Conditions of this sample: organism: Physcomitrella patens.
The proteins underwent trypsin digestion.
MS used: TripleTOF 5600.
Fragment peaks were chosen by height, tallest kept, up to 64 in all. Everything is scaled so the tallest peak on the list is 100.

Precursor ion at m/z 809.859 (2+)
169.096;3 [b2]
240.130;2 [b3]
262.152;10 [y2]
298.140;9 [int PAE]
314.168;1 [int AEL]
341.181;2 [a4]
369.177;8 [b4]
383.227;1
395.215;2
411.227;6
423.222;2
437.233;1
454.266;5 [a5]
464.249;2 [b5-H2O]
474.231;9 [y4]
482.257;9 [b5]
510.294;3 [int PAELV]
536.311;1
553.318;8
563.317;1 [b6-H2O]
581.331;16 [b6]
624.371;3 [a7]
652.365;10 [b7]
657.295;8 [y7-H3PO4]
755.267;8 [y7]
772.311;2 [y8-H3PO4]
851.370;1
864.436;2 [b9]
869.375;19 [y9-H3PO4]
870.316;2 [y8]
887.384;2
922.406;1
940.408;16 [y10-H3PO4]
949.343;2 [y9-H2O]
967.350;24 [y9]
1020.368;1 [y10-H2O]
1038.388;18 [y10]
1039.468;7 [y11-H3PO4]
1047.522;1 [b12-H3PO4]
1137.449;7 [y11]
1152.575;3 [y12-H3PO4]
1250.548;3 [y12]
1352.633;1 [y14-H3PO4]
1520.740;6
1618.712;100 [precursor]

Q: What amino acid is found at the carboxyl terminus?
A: That is arginine (R).

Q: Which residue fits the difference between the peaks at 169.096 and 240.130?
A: The spacing of 71.034 matches alanine (A), whose residue mass is 71.037.

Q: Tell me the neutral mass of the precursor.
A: From (m/z − 1.00728) × 2 we get 1617.703 Da.

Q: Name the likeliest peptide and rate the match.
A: APAELVAPDGGS(+79.97)PDSR
Confidence in the match: confident
Alternatives: none close

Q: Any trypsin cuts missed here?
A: It has none.